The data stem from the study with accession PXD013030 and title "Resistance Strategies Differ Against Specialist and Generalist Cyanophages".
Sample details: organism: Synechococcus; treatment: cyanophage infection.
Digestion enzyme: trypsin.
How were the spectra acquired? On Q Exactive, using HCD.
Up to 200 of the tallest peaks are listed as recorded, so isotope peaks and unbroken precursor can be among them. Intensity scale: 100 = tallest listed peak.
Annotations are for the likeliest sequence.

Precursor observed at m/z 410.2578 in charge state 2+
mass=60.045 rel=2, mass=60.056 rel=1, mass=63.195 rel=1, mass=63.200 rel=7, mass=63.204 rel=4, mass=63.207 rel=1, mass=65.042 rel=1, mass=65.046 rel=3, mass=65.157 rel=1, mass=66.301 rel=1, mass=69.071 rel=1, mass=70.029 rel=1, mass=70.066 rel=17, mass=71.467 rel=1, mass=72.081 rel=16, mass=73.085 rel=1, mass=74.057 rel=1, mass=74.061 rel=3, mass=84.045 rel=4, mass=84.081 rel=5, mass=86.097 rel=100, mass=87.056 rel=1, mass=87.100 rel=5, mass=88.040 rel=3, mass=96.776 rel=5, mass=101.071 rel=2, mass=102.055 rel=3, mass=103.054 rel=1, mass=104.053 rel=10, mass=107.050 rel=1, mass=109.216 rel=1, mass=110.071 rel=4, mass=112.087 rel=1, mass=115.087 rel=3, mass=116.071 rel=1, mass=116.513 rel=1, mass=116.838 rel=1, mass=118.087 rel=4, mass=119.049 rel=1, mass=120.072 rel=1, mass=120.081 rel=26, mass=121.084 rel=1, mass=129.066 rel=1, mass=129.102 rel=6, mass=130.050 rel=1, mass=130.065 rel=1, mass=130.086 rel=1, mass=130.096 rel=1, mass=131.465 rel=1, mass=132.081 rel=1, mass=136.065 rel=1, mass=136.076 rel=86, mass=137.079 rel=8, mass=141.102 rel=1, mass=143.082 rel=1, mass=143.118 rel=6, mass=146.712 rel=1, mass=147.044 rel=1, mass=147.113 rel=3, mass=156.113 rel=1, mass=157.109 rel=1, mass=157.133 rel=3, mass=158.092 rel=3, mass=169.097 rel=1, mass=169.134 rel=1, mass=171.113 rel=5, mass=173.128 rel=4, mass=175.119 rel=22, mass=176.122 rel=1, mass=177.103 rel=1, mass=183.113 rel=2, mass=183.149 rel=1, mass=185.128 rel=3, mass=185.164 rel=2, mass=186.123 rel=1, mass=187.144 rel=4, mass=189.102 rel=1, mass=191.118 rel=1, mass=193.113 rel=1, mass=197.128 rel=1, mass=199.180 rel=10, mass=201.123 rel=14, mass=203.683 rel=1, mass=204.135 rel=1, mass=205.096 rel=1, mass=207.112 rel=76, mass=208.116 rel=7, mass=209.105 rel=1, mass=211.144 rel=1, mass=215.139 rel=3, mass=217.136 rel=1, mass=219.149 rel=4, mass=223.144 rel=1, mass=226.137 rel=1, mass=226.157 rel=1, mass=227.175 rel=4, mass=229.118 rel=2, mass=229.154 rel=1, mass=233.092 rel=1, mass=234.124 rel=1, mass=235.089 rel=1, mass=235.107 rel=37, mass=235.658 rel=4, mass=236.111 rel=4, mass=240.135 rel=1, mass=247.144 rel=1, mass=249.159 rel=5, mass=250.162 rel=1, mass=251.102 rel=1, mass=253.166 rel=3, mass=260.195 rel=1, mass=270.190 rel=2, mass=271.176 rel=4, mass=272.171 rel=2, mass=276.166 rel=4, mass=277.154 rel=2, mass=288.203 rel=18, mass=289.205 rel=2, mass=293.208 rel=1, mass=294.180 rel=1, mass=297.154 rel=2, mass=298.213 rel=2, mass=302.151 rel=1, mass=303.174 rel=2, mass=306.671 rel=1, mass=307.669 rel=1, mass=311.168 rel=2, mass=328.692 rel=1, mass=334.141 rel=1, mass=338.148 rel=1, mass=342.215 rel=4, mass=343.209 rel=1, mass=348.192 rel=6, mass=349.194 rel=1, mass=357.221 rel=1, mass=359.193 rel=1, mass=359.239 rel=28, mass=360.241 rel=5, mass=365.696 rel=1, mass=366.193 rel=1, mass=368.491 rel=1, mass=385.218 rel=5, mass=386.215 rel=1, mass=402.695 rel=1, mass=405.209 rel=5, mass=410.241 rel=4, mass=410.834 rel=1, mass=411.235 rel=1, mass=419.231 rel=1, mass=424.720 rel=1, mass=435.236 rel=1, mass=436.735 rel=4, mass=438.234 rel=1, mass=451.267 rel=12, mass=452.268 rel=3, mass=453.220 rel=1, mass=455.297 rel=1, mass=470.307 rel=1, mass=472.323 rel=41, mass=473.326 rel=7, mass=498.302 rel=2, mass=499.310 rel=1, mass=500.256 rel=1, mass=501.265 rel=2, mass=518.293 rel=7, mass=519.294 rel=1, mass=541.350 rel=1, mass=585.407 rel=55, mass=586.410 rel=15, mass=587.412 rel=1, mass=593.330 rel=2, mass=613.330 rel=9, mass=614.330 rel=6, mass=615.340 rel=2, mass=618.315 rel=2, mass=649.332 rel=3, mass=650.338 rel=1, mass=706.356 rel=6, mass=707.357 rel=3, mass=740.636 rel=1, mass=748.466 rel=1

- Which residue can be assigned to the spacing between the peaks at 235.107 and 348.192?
  Spacing 113.085 -> leucine or isoleucine (L/I), residue mass 113.084.

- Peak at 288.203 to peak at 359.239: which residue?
  Measured gap 71.036 versus residue mass 71.037: a match to alanine (A).

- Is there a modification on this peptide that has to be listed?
  Negative.

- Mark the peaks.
  y1 +R at 175.119; y2 +L at 288.203; y3 +A at 359.239; y4 +I at 472.323; y5 +L at 585.407; y5++ at 293.208; y6 +Y at 748.466; b2 +AY at 235.107; b3 +L at 348.192; y1-H2O at 157.109; y1-NH3 at 158.092; y2-H2O at 270.190; y2-NH3 at 271.176; y3-NH3 at 342.215; y4-NH3 at 455.297; a2 at 207.112; internal-IA-CO at 157.133; internal-IA at 185.128; internal-LI-CO at 199.180; internal-LI at 227.175; internal-YL-CO at 249.159; internal-YL at 277.154; internal-LIA at 298.213; imm. L/I at 86.097; imm. R-NH3 at 112.087; imm. Y at 136.076; imm. L/I isotope at 87.100; imm. Y isotope at 137.079; y1 isotope at 176.122; a2 isotope at 208.116; b2 isotope at 236.111; internal-YL-CO isotope at 250.162; y2 isotope at 289.205; b3 isotope at 349.194; y3 isotope at 360.241; y4 isotope at 473.326; y5 isotope at 586.410; y5 2nd isotope at 587.412

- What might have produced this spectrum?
  #1 AYLIALR 98%

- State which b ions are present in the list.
  b2 and b3.

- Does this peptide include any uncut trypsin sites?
  None present.

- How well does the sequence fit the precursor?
  Error -0.5 ppm vs. calculated m/z 410.2580.